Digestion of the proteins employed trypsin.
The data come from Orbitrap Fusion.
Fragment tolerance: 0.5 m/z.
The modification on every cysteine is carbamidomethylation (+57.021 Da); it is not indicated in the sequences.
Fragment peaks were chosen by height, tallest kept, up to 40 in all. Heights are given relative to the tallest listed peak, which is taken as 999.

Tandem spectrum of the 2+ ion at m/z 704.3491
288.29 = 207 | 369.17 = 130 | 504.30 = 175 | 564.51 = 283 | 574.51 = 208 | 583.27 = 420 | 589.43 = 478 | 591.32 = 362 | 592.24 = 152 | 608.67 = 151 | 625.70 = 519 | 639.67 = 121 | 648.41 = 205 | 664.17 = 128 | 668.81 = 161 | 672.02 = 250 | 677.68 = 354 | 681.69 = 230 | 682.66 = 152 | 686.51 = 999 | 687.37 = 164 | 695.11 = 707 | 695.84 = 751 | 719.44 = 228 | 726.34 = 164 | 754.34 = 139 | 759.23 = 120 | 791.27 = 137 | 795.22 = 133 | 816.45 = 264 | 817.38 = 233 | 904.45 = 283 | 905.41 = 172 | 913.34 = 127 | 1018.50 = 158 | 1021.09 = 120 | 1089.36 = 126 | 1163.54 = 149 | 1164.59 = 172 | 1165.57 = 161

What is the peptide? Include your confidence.
ELFNGQQSTDLR 99%

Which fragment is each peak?
288.29  y2 +LR
591.32  y5 +STD
719.44  y6 +Q
1018.50  y9 +NGQ
1165.57  y10 +F
583.27  y10²⁺
504.30  y4 or b4
904.45  y8 or b8
695.11  parent-H2O²⁺
592.24  y5 iso1

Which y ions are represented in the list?
y2, y5, y6, y9 and y10.

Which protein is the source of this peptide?
Glycosyltransferase (KP509_16G034700, A0A8T2SXX2), residues 422 to 433.

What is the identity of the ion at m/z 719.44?
mz=719.44; ion=y6; description=the last 6 residues (QSTDLR), charge 1+

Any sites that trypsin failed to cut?
Zero missed sites.